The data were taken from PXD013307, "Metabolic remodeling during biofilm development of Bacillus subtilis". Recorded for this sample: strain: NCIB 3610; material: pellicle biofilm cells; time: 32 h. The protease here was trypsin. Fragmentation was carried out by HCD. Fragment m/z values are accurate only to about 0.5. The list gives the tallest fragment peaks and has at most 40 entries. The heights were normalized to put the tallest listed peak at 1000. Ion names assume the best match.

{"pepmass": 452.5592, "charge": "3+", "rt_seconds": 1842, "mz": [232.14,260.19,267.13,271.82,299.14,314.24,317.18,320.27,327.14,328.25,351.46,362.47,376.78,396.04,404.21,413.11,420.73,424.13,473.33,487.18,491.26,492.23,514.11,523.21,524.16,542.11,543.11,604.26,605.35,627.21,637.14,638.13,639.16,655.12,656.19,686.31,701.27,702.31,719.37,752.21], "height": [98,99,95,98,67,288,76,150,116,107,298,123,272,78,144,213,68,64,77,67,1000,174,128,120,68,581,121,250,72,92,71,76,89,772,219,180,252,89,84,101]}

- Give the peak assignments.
  y2	260.19
y4	404.21
y5	491.26
y6	604.26
y7	701.27
y7^2+	351.46
b3	413.11
b4	542.11
b4^2+	271.82
b5	655.12
b6	752.21
b6^2+	376.78
y5-H2O	473.33
b3-NH3	396.04
b5-H2O	637.14
b7-H2O^2+	424.13
a4	514.11
a5	627.21
y5 M+1	492.23
b4 M+1	543.11
b5 M+1	656.19
y7 M+1	702.31

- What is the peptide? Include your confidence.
    C[+57.0215]DHELPISGSIK | firm